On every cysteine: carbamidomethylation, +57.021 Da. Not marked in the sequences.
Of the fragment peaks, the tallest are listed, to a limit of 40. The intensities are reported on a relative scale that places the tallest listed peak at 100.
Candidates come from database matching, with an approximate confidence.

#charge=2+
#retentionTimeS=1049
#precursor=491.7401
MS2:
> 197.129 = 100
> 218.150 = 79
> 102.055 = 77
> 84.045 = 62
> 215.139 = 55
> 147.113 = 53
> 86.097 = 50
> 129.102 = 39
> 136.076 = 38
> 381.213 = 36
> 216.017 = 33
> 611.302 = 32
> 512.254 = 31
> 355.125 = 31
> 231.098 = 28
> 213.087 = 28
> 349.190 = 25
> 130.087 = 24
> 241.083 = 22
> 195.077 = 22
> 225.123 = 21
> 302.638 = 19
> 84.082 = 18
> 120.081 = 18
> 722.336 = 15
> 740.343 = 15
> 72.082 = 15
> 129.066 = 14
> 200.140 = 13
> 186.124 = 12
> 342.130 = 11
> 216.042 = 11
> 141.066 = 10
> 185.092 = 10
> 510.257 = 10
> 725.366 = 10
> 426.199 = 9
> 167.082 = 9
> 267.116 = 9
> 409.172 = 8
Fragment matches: 147.113 (y1), 218.150 (y2), 381.213 (y3), 510.257 (y4), 611.302 (y5), 740.343 (y6), 129.102 (y1-H2O), 130.087 (y1-NH3), 200.140 (y2-H2O), 722.336 (y6-H2O), 225.123 (b2-H2O), 102.055 (a1), 215.139 (a2), 213.087 (ET-H2O internal), 231.098 (ET internal), 84.045 (imm(E-H2O)), 84.082 (imm(K-NH3)), 86.097 (imm(L/I)), 136.076 (imm(Y))
Proposed sequence: ELETEYAK
Reliability: 0.99
Mods: none
Calculated monoisotopic mass: 981.4655 Da
Bonds covered: 6 of 7
Protein match: 40S ribosomal protein S6 (EmuJ_000877900, A0A068YG06)
Residues: 204-211
Protein's organism: Echinococcus multilocularis
Precursor neutral mass: 981.466 Da
Residues whose order the peaks leave open: E1-L2

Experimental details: Species of origin: Echinococcus multilocularis. The study characterises the proteome of in vitro grown Echinococcus multilocularis metacestodes, comparing vesicle tissue, vesicle fluid and conditioned culture medium, plus vesicle fluid from infected mice, and uses targeted proteomics to follow uptake of HA-tagged antigen B subunits. The sample: material: metacestode vesicle tissue; method: nanoLC C18, Q Exactive, data-dependent label-free. Peptides were produced with trypsin as the protease. Tandem mass spectra were obtained by HCD.